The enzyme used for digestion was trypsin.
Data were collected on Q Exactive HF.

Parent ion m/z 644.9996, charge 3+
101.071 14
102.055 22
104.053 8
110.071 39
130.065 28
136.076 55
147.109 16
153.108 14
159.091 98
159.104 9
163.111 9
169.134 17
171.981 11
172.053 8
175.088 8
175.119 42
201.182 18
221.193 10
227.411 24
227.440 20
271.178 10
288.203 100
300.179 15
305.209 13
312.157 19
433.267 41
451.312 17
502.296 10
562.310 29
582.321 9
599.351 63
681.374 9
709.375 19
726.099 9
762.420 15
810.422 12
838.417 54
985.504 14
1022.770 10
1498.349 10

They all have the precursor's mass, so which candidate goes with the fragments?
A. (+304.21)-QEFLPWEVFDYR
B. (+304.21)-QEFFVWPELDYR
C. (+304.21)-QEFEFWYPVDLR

Candidate C. Counting the matched b and y ions gives 4 for A, 4 for B and 11 for C.

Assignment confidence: 0.99
Assignments: 175.119 y1 +R, 288.203 y2 +L, 502.296 y4 +VD, 599.351 y5 +P, 300.179 y5 2+, 762.420 y6 +Y, 433.267 b1 +(+304.21)-Q, 562.310 b2 +E, 709.375 b3 +F, 838.417 b4 +E, 985.504 b5 +F, 271.178 y2-NH3, 582.321 y5-NH3, 681.374 a3, 312.157 PVD internal, 101.071 Imm-Q, 102.055 Imm-E, 136.076 Imm-Y, 159.091 Imm-W